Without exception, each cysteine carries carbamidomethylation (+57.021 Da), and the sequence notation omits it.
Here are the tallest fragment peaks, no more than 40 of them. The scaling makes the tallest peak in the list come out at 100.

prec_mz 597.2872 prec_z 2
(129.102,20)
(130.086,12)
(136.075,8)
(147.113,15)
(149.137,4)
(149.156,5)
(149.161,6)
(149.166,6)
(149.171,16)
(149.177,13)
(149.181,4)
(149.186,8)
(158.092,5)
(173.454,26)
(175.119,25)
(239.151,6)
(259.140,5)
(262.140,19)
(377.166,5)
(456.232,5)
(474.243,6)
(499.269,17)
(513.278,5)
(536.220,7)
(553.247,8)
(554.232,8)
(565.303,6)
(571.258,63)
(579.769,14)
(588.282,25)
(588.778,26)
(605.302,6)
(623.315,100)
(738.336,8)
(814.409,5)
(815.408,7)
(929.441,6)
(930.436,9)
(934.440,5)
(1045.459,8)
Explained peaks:
- immonium Y, 136.075
- y(1)-NH3, 158.092
- y(1), 175.119
- y(2)-NH3, 259.140
- b(4), 456.232
- b(5)-H2O, 553.247
- b(5)-NH3, 554.232
- b(5), 571.258
- precursor-H2O++, 588.282
- precursor-NH3++, 588.778
- y(5)-H2O, 605.302
- y(5), 623.315
- y(6), 738.336
- y(8)-NH3, 934.440
Sequences that fit:
  QNGRDPSYTR (90%)
Modified residues: none
Calculated mass: 1192.5585 Da
Precursor mass error: +1.1 ppm
Protein: Outer membrane protein, OMP85 family (HMPREF0397_1768, D5REY3)
Location: 640-649
Precursor neutral mass: 1192.560 Da
Residues the ladder does not order: Q1-R4, P6-T9

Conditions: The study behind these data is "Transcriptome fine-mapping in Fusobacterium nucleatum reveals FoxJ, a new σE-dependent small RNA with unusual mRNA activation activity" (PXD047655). Species: Fusobacterium nucleatum subsp. nucleatum ATCC 23726. Experimental condition: strain: ATCC 23726; material: cells; genome: NZ_CP028109.1. Protease for the digest: trypsin. Fragmentation: HCD; instrument: Orbitrap Fusion.